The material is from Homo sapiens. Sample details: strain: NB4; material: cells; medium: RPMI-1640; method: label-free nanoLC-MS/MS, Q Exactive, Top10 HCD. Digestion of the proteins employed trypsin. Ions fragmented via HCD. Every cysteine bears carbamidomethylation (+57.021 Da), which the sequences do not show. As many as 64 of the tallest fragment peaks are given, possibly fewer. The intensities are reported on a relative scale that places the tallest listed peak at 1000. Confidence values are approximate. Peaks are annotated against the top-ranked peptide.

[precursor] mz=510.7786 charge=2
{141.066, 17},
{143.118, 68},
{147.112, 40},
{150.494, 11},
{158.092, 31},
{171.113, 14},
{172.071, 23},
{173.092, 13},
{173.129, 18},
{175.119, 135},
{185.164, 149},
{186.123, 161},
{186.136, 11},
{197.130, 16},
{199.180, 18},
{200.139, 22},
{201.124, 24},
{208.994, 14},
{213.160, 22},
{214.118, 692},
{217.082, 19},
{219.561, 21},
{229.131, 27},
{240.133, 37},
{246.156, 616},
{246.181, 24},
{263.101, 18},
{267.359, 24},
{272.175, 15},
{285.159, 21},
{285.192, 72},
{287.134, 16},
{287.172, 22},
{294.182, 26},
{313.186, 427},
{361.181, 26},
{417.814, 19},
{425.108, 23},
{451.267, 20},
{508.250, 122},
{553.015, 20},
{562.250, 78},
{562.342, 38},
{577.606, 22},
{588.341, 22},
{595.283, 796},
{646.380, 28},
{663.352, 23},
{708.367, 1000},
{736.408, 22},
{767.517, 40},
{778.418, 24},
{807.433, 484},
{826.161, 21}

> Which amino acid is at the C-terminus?
R, that is, arginine.

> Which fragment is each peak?
m/z 158.092: y1-NH3
m/z 173.129: int(IS-CO)
m/z 175.119: y1
m/z 185.164: int(IV-CO)
m/z 186.123: a2
m/z 201.124: int(IS)
m/z 213.160: int(IV)
m/z 214.118: b2
m/z 229.131: y2-NH3
m/z 246.156: y2
m/z 263.101: int(FD)
m/z 285.192: a3
m/z 313.186: b3
m/z 361.181: y3
m/z 508.250: y4
m/z 595.283: y5
m/z 708.367: y6
m/z 807.433: y7

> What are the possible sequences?
#1 [+43.0058]-GIVISFDAR (confidence 99%)

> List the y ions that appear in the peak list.
y1, y2, y3, y4, y5, y6 and y7.

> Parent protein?
Phosphopentomutase (PGM2, Q96G03), residues 100 to 108.

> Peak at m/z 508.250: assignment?
The ion observed at m/z 508.250 is y4. It represents the last 4 residues (FDAR), charge 1+.

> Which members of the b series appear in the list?
b2 and b3.